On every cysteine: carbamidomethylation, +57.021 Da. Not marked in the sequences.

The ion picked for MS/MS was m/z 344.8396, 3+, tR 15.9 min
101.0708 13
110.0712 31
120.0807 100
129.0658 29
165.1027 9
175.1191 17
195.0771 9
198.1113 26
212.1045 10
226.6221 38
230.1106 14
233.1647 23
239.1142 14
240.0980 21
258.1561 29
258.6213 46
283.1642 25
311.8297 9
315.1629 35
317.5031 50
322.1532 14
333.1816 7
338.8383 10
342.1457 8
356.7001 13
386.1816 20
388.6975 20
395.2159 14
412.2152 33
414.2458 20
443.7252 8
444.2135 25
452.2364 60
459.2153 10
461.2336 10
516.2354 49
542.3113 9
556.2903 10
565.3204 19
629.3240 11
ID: QQFLGHM[Oxidation]R
Confidence: 0.99
Modifications: oxidation on M7
Mass error: -0.1 ppm
Protein's organism: Homo sapiens
Residues whose order the peaks leave open: none
Fragment matches:
y1: 175.1191
y2: 322.1532
y3: 459.2153
y3²⁺: 230.1106
y4: 516.2354
y4²⁺: 258.6213
y5: 629.3240
y5²⁺: 315.1629
y6²⁺: 388.6975
y2-CH4SO: 258.1561
y3-CH4SO: 395.2159
y3-CH4SO²⁺: 198.1113
y4-CH4SO: 452.2364
y4-CH4SO²⁺: 226.6221
y5-CH4SO: 565.3204
y5-CH4SO²⁺: 283.1642
y6-CH4SO²⁺: 356.7001
y7-NH3²⁺: 444.2135
b2-H2O: 239.1142
b2-NH3: 240.0980
b3-H2O: 386.1816
b5-H2O: 556.2903
a1: 101.0708
p-H2O³⁺: 338.8383
imm(H): 110.0712
imm(F): 120.0807

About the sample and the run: Material from Homo sapiens was analysed. The digesting enzyme was trypsin. Precursor fragmentation: HCD.